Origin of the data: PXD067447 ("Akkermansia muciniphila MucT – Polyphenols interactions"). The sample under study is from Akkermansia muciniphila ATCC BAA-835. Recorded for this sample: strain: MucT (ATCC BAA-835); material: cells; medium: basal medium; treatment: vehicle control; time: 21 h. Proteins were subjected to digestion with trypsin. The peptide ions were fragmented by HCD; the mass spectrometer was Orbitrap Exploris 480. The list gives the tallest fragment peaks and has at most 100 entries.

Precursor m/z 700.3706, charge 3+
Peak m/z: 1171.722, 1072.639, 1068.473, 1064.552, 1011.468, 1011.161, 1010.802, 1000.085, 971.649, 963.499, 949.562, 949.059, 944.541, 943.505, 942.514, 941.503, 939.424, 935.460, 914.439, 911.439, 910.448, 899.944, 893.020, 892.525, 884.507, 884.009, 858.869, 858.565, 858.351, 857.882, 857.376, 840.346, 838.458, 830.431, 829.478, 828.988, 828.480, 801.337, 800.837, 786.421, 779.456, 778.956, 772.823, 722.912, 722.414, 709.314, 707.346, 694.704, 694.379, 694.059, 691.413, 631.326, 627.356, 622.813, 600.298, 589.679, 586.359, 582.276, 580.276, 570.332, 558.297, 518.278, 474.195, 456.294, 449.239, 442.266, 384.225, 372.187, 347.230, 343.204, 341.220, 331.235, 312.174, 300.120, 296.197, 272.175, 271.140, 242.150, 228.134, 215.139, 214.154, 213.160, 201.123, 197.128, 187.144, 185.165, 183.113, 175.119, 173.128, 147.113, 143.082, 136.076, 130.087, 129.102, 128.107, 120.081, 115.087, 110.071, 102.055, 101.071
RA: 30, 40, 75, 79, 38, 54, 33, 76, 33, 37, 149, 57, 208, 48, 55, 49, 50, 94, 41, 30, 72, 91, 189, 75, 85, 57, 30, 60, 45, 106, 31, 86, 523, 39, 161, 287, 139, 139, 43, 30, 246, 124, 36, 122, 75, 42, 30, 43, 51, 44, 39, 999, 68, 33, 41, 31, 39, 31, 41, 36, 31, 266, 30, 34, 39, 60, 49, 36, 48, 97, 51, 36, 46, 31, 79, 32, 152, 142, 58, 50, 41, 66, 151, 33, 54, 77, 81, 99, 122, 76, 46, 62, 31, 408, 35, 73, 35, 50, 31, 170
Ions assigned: 175.12 (y(1) +R); 518.28 (y(8)^2); 631.33 (y(10)^2 +PE); 213.16 (b(2) +VI); 838.46 (b(7)); 1064.55 (b(9) +PE); 622.81 (y(10)-NH3^2); 899.94 (y(14)-NH3^2); 935.46 (y(15)-NH3^2); 185.17 (a(2)); 101.07 (imm(Q)); 102.06 (imm(E)); 120.08 (imm(F))
Peptide candidates:
  VIAPWRDPEFRQQFPGR | 90%
Mods: none | Elemental formula: C97H143N29O24 | Precursor error: +1.9 ppm | Bonds covered: 4 of 16 | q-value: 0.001 | From protein: Argininosuccinate synthase (argG, B2UP27) | Residues: 138-154 | Precursor neutral mass: 2098.090 Da
Likely co-fragmented peptide: VTLQVISNGLKPAQTTVTVK (3+, m/z 699.75): 147.11 (y(1)); 201.12 (b(2)); 347.23 (y(3)); 442.27 (b(4)); 944.54 (y(9)); 1072.64 (y(10))